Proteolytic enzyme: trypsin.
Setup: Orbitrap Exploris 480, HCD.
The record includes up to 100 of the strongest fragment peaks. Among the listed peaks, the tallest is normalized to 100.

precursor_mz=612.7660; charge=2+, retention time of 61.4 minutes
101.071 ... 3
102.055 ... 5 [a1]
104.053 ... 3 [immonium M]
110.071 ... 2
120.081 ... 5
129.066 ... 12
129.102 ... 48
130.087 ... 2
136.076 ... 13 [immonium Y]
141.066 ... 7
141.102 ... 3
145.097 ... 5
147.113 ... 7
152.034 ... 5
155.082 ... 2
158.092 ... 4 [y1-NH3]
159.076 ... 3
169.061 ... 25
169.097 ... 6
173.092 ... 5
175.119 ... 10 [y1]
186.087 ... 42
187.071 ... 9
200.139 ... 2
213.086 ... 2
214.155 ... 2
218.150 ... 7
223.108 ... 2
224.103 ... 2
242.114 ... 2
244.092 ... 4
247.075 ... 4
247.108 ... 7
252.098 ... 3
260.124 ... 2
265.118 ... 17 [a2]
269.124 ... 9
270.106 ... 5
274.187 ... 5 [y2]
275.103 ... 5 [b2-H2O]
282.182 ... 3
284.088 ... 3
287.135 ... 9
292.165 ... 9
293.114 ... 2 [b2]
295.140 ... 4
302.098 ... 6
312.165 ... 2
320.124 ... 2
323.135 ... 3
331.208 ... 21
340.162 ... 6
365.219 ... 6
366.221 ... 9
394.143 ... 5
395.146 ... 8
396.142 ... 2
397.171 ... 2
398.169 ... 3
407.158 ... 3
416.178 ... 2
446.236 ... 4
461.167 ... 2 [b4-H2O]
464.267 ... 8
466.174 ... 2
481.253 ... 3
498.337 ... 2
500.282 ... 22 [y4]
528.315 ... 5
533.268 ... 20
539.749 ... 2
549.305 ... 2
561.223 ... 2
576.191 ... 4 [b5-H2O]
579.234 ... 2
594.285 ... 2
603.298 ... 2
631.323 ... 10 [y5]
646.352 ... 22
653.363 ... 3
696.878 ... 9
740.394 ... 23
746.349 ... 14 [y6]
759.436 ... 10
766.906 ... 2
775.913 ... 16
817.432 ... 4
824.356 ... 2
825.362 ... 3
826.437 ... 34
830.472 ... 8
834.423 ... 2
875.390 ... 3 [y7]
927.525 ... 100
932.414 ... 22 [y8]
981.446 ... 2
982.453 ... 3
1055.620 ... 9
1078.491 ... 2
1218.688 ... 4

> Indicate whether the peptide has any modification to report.
No reportable modification.

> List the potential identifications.
EYGEDMPEVR (prob. 99%)

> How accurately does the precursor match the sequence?
With a calculated m/z of 612.7637, the error comes to +3.7 ppm.

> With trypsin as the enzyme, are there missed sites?
Zero.

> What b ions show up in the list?
b2.